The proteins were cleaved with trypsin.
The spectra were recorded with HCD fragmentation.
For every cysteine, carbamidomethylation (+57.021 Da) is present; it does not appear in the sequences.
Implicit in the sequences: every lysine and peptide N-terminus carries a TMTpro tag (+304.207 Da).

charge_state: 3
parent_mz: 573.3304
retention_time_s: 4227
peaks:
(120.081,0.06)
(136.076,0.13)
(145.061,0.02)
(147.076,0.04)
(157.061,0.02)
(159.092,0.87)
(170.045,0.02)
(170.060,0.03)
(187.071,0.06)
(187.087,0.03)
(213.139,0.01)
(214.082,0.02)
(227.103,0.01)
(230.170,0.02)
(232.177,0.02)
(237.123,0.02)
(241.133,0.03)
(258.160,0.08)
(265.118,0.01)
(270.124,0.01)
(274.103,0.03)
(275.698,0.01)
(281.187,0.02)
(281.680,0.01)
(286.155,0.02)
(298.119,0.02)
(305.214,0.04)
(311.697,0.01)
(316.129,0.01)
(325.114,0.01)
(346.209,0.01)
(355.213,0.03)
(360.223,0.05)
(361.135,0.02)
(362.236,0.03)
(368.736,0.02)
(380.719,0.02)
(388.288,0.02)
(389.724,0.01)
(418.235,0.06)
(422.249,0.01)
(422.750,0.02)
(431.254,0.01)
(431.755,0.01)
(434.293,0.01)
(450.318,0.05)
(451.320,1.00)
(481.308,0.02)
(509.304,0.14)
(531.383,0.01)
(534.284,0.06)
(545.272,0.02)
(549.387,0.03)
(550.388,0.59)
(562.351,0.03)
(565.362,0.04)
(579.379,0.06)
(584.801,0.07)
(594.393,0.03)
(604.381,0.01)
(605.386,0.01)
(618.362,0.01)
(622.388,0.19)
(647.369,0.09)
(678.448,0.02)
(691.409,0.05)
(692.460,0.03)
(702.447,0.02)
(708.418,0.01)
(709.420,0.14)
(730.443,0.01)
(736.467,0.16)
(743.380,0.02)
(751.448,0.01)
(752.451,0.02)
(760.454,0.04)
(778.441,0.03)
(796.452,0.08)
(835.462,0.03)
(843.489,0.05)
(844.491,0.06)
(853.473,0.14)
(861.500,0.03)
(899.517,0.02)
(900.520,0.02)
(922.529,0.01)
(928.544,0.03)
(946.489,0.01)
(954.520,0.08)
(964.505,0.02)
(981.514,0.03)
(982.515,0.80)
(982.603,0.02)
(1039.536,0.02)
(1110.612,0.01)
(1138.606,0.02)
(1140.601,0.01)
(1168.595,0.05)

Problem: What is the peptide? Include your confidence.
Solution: GFLSSGEWVK
Estimated confidence: very high, 99%
Also possible: none

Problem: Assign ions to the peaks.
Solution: {"y1": 451.320, "W immonium": 159.092, "b7": 982.515, "y2": 550.388, "b3": 622.388, "y3": 736.467, "b4": 709.420, "b6": 853.473, "b2": 509.304, "internal-WV-CO": 258.160, "b5": 796.452, "a7": 954.520, "F immonium": 120.081, "internal-GE": 187.071, "b8": 1168.595, "y3-NH3 2+": 360.223, "b4-H2O": 691.409, "intact tag": 305.214, "internal-SGE": 274.103, "b5-H2O": 778.441, "b1": 362.236, "b6-H2O": 835.462, "a3": 594.393, "b7-H2O": 964.505, "internal-SSGE": 361.135, "a2": 481.308, "internal-SG": 145.061, "y3 2+": 368.736, "internal-WV": 286.155, "internal-EW-H2O": 298.119, "internal-EW": 316.129, "a8": 1140.601, "y2 2+": 275.698, "y1-NH3": 434.293, "y5": 922.529, "b3-H2O": 604.381}

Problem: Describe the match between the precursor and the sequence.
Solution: The mass error is -0.1 ppm, as the calculated m/z is 573.3305.

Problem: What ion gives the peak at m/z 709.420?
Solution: m/z: 709.420 | Ion: b4 | Description: the first 4 residues (GFLS), charge 1+

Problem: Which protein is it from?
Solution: Malonyl-CoA decarboxylase, mitochondrial (Mlycd, Q99J39), residues 376 to 385.

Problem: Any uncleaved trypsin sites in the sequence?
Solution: It has none.